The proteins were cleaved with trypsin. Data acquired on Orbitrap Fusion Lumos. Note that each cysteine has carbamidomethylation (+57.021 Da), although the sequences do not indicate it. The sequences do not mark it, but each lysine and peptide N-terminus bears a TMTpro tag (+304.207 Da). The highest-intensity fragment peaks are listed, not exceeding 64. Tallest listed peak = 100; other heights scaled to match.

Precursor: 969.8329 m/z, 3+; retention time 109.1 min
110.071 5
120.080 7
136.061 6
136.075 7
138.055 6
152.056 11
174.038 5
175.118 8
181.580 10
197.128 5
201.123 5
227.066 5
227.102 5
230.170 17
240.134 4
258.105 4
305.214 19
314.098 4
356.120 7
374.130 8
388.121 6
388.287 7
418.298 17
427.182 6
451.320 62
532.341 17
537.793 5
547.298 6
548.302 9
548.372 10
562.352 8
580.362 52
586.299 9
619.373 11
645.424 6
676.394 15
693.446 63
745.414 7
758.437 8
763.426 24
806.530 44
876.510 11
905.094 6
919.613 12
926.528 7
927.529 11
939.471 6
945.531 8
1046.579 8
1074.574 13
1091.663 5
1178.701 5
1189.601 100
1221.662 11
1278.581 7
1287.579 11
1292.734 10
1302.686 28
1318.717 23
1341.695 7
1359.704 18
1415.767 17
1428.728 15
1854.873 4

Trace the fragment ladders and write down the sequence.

With m/z 969.8329 and charge 3+, the precursor has a neutral mass of 2906.477 Da.

The y ladder begins at 19.018 (water plus a proton) and is read from the C-terminus:
y1 451.320: +432.302 = K(+304.21)
y2 580.362: +129.042 = E
y3 693.446: +113.084 = L/I
y4 806.530: +113.084 = L/I
y5 919.613: +113.083 = L/I
y7 1091.663: +172.050 = a gap consistent with D + G
y8 1178.701: +87.038 = S
y 1292.734: +114.033 = possibly N, or G + G
Going from the last y ion to the whole peptide (MH+): 1614.75 = a stretch that the mass alone does not identify

For the b series, read from the N-terminus and start from a proton (1.007):
b1 418.298: +417.291 = L/I with the terminal +304.21
b2 532.341: +114.043 = N
b3 619.373: +87.032 = S
b4 676.394: +57.021 = G
b5 763.426: +87.032 = S
b6 876.510: +113.084 = L/I
b 1287.579: +411.069 = a stretch that the mass alone does not identify

Joining the ladders at b 1287.579 and y 1292.734: 328.18 = a stretch that the mass alone does not identify

That gives LNSGSL{411.069}{328.18}{114.033}S{172.050}LLLEK; these steps do not settle the rest. I and L are not distinguished.

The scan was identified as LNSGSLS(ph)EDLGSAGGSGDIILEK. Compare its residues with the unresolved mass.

411.069 = S(ph)ED (calculated 411.068)
328.18 = LGSA (calculated 328.175)
114.033 = GG (calculated 114.043)
172.050 = GD (calculated 172.048)
Whole peptide: calculated 2906.477 Da, measured 2906.477.

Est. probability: 0.99
Fragment matches: 451.32 = y1 | 580.36 = y2 | 693.45 = y3 | 806.53 = y4 | 919.61 = y5 | 1091.66 = y7 | 1178.70 = y8 | 1292.73 = y10 | 418.30 = b1 | 532.34 = b2 | 619.37 = b3 | 676.39 = b4 | 763.43 = b5 | 876.51 = b6 | 1287.58 = b9 | 562.35 = y2-H2O | 745.41 = b5-H2O | 945.53 = b7-H3PO4 | 1074.57 = b8-H3PO4 | 1189.60 = b9-H3PO4 | 1302.69 = b10-H3PO4 | 1359.70 = b11-H3PO4 | 201.12 = internal-SL | 305.21 = whole tag